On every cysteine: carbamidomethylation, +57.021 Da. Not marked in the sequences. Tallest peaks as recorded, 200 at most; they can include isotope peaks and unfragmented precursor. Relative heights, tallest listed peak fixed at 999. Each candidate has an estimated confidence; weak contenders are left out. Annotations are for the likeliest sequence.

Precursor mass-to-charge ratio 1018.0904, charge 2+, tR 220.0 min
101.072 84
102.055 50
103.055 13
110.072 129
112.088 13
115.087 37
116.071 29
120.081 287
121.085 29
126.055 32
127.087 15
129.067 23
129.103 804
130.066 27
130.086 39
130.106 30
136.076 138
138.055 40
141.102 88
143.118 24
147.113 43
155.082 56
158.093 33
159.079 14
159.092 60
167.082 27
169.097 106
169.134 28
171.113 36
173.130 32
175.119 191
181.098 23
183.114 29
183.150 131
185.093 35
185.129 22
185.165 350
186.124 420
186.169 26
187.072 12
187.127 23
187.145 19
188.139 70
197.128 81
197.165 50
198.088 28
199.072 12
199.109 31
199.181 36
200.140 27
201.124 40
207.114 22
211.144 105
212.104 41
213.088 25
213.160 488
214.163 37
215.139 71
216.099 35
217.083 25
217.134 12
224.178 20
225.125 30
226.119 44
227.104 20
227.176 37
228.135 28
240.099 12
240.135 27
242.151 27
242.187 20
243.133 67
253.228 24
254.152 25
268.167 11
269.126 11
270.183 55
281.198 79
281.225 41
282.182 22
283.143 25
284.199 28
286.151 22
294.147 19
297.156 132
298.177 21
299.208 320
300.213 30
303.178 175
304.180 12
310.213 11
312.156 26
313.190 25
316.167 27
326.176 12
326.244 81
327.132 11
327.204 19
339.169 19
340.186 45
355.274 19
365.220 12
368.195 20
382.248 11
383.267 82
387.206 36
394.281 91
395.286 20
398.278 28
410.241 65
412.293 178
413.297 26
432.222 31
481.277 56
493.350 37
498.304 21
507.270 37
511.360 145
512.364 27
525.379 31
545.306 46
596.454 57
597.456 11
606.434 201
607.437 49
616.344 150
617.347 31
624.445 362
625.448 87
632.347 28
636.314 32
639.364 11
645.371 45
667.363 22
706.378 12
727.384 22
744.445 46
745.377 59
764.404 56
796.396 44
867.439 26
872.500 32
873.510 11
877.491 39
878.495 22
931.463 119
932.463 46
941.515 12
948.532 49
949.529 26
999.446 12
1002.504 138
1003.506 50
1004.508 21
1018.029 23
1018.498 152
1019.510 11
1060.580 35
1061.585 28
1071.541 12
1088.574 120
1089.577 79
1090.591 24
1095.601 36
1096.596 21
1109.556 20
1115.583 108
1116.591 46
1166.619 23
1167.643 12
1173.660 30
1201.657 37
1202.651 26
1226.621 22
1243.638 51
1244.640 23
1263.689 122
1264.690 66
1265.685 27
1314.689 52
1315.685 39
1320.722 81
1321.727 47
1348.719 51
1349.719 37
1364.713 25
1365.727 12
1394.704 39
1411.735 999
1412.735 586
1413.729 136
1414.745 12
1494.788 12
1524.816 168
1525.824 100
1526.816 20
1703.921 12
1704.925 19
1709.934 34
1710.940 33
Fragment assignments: 175.119 y1+ +R, 303.178 y2+ +Q, 432.222 y3+ +E, 545.306 y4+ +L, 616.344 y5+ +A, 745.377 y6+ +E, 931.463 y7+ +W, 1002.504 y8+ +A, 1115.583 y9+ +L, 1243.638 y10+ +Q, 1314.689 y11+ +A, 1411.735 y12+ +P, 706.378 y12++, 1524.816 y13+ +L, 1709.934 y15+ +GK, 213.160 b2+ +LV, 326.244 b3+ +I, 383.267 b4+ +G, 511.360 b5+ +K, 624.445 b6+ +L, 158.093 y1-NH3+, 286.151 y2-NH3+, 727.384 y6-H2O+, 1226.621 y10-NH3+, 1394.704 y12-NH3+, 493.350 b5-H2O+, 606.434 b6-H2O+, 185.165 a2+, 355.274 a4+, 596.454 a6+, 141.102 internal PA-CO, 143.118 internal IG-CO, 169.097 internal PA, 171.113 internal IG, 183.150 internal LP-CO, 185.129 internal LA, 186.124 internal GK, 211.144 internal LP, 215.139 internal LE-CO, 225.125 internal LE-H2O, 242.151 internal QL, 242.187 internal KL, 243.133 internal LE, 270.183 internal VIG, 282.182 internal LPA, 297.156 internal PAQ, 299.208 internal IGK, 313.190 internal AQL, 398.278 internal VIGK, 410.241 internal LPAQ, 412.293 internal IGKL, 481.277 internal PAQLA, 101.072 immonium Q, 102.055 immonium E, 112.088 immonium R-NH3, 159.092 immonium W, 186.169 a2+ M+1, 187.127 internal GK M+1, 214.163 b2+ M+1, 300.213 internal IGK M+1, 304.180 y2+ M+1, 413.297 internal IGKL M+1, 512.364 b5+ M+1, 597.456 a6+ M+1, 607.437 b6-H2O+ M+1, 617.347 y5+ M+1, 625.448 b6+ M+1, 932.463 y7+ M+1, 1003.506 y8+ M+1, 1004.508 y8+ M+2, 1116.591 y9+ M+1, 1244.640 y10+ M+1, 1315.685 y11+ M+1, 1412.735 y12+ M+1, 1413.729 y12+ M+2, 1414.745 y12+ M+3, 1525.824 y13+ M+1, 1526.816 y13+ M+2, 1710.940 y15+ M+1
ID: LVIGKLPAQLAWEALEQR (99%)
Mods: none
Precursor error: +1.8 ppm
Bonds covered: 16 of 17
Protein match: Protein unc-13 homolog D (UNC13D, Q70J99)
Residues: 710-727
Measured neutral mass: 2034.166 Da

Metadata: The biological material was derived from Homo sapiens. Conditions of this sample: material: peripheral blood mononuclear cells; treatment: untreated control; extract: cytoplasmic proteins; method: LC-MS/MS, Q Exactive. Proteins were cut into peptides with trypsin. Fragmentation: HCD.